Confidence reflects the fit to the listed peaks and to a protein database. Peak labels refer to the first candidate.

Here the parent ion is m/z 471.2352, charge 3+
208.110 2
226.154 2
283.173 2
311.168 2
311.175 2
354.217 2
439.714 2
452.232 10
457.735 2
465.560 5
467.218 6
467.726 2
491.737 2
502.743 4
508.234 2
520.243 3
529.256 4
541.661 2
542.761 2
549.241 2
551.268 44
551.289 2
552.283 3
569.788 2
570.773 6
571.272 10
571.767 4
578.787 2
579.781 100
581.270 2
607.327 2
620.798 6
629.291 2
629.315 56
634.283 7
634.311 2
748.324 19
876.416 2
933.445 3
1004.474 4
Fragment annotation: y6 634.283; y7 +N 748.324; y8 +K 876.416; y9 +G 933.445; y9^2 467.218; y10 +A 1004.474; y10^2 502.743; y11^2 +P 551.268; y12^2 +G 579.781; y13^2 +V 629.315; y14^3 +P 452.232; b4 311.168; y11-NH3^2 542.761; y12-H2O^2 570.773; y12-NH3^2 571.272; y13-NH3^2 620.798; a3 226.154; precursor-NH3^3 465.560; internal PAGK 354.217
Sequence: GPVGPAGKNGDRGET
Confidence in the match: 99%
Modifications: none; Calculated monoisotopic mass: 1410.6852 Da; Bonds covered: 9 of 14; Species: Mus musculus; Measured neutral mass: 1410.684 Da; Order not fixed by the main ion series: G10-T15

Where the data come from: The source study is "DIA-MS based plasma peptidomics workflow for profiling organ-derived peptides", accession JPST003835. The specimen is from Mus musculus. Experimental condition: material: plasma; extract: endogenous peptide extract. Prep note: protease digestion skipped. Acquisition was done on timsTOF HT.